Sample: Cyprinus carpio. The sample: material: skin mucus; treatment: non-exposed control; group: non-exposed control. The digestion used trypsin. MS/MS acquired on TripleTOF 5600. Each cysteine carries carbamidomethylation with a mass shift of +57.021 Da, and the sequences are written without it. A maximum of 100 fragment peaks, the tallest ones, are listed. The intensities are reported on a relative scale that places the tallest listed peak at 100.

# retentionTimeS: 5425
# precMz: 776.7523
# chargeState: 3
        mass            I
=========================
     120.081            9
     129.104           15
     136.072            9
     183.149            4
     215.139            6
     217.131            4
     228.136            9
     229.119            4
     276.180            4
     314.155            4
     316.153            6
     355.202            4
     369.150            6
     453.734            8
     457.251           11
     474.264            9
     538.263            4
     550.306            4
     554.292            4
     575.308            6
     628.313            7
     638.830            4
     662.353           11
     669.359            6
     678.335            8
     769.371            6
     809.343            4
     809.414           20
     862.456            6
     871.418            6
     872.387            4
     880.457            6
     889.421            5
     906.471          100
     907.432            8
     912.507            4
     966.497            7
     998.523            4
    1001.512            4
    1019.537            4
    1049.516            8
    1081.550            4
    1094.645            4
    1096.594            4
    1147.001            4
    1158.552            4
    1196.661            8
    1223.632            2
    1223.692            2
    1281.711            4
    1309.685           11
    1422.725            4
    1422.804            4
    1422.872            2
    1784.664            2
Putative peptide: TNKPLDLLADDLIPFSTPTTR, probability 0.90
Calculated mass: 2327.2373 Da; Error: -0.9 ppm; Source protein: Proteoglycan 4-like isoform X1 (LOC109102901, A0A9Q9X377); Taxon: Cyprinus carpio; Order taken from the database: T1-D6, L7-L12, P18-R21
Interpreted peaks:
120.081	immonium F
229.119	internal-LD
453.734	y(8)++
474.264	y(4)
575.308	y(5)
662.353	y(6)
669.359	b(6)
809.414	y(7)
906.471	y(8)
1019.537	y(9)
1309.685	b(12)
1422.804	b(13)